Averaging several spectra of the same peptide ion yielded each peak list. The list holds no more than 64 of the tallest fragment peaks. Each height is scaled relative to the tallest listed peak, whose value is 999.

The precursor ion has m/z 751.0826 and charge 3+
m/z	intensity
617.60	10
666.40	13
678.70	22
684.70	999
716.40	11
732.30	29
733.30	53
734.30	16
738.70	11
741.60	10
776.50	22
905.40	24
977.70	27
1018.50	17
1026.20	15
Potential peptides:
#1 LSPPSTAKPPASVIEFNPSLAK: toss-up
Marked peaks: 684.70 y20^3, 776.50 y7, 905.40 y8, 977.70 y19^2

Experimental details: Species of origin: Schizosaccharomyces pombe. Precursor fragmentation: CID. Fragment masses are of low resolution, good to about 0.5 m/z.